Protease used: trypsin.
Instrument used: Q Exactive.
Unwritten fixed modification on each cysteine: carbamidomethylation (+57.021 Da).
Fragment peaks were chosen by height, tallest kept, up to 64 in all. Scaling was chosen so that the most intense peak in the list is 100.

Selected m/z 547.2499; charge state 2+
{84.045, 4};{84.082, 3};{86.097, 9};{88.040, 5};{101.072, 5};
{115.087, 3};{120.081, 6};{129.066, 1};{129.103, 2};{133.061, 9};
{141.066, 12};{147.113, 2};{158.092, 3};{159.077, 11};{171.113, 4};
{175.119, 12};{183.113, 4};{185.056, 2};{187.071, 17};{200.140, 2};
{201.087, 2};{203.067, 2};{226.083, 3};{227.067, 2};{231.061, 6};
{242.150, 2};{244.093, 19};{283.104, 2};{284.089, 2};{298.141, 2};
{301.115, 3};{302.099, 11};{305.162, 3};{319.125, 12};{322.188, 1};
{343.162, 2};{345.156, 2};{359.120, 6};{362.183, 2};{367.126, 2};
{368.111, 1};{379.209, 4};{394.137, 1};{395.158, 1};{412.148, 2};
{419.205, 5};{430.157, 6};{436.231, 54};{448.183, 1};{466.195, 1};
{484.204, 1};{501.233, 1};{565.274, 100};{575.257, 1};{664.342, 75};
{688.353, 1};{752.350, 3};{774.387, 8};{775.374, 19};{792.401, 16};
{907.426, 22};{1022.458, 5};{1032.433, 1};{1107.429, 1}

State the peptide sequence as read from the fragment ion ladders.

Charge 2+ and m/z 547.2499 put the neutral mass of the precursor at 1092.485 Da.

In the y series, reading runs from the C-terminus and begins at water plus a proton (19.018):
y1 175.119: +156.101 = R
y2 322.188: +147.069 = F
y3 379.209: +57.021 = G
y4 436.231: +57.022 = G
y5 565.274: +129.043 = E
y6 664.342: +99.068 = V
y7 792.401: +128.059 = Q
y8 907.426: +115.025 = D
y9 1022.458: +115.032 = D
MH+ - last y ion: 71.03 = A

Stepping through the b ions from the N-terminus, beginning from a proton (1.007):
b? 187.071: +186.064 = a gap that could be W, or A + D, or E + G
b? 302.099: +115.028 = D
b? 430.157: +128.058 = Q

Result: ADDQVEGGFR, 1092.484 Da (calculated).

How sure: very strong
Interpreted peaks:
* 565.274 = y5
* 664.342 = y6
* 436.231 = y4
* 907.426 = y8
* 775.374 = y7-NH3
* 244.093 = internal DQ
* 187.071 = b2
* 792.401 = y7
* 175.119 = y1
* 302.099 = b3
* 159.077 = a2
* 774.387 = y7-H2O
* 430.157 = b4
* 359.120 = internal DDQ
* 231.061 = internal DD
* 120.081 = immonium F
* 88.040 = immonium D
* 1022.458 = y9
* 101.072 = immonium Q
* 419.205 = y4-NH3
* 379.209 = y3
* 84.045 = immonium E-H2O
* 158.092 = y1-NH3
* 305.162 = y2-NH3
* 343.162 = internal DQV
* 203.067 = internal DD-CO
* 362.183 = y3-NH3
* 284.089 = b3-H2O
* 412.148 = b4-H2O
* 322.188 = y2